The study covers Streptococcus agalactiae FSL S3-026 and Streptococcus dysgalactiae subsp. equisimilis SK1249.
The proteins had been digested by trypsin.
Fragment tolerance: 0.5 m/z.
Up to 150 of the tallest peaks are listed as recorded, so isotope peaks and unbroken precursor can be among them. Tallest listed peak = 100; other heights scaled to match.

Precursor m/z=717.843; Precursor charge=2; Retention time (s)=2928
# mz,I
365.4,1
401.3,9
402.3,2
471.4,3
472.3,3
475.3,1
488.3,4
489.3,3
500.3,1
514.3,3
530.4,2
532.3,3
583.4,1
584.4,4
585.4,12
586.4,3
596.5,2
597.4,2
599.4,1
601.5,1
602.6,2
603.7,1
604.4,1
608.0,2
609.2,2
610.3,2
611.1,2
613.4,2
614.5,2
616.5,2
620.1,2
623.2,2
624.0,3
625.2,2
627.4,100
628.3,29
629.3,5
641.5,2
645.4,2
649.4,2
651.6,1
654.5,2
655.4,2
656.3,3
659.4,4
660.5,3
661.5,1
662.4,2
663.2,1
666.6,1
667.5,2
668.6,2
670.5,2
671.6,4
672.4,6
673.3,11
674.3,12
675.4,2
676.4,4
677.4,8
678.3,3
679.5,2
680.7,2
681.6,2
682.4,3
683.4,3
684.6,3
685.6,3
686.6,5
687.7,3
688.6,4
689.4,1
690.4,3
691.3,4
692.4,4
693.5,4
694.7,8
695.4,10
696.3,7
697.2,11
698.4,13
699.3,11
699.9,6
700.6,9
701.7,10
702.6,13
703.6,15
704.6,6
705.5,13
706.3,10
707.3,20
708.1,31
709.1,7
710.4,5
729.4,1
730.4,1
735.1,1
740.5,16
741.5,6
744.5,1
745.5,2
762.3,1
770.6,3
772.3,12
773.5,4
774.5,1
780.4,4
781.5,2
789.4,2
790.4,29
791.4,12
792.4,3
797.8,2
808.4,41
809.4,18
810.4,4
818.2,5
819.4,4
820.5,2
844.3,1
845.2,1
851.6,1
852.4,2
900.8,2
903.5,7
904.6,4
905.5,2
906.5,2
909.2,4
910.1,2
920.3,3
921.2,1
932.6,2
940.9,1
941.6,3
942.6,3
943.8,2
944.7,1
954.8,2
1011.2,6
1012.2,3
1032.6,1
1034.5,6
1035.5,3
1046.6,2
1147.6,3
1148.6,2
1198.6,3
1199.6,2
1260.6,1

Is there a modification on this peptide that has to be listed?
Modifications to report: none.

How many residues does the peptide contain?
The peptide is 12 residues long.

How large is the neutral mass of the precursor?
The neutral mass is 1433.671 Da, from (m/z − 1.00728) × 2.

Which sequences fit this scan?
STVDEYIPEPER
Certainty: 0.99

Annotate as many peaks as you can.
y3 401.3; y4 530.4; y5 627.4; y6 740.5; y7 903.5; y9 1147.6; y11 2+ 674.3; b5 532.3; b6 695.4; b7 808.4; b8 905.5; b9 1034.5; b5-H2O 514.3; b6-H2O 677.4; b7-H2O 790.4; y3 M+1 402.3; y5 M+1 628.3; b6-H2O M+1 678.3; y6 M+1 741.5; b7-H2O M+1 791.4; b7 M+1 809.4; y7 M+1 904.6; b9 M+1 1035.5; y9 M+1 1148.6

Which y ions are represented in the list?
y3, y4, y5, y6, y7, y9 and y11.

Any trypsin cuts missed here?
The peptide contains none.

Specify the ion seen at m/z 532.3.
m/z 532.3 is labelled b5, which refers to the first 5 residues (STVDE), charge 1+.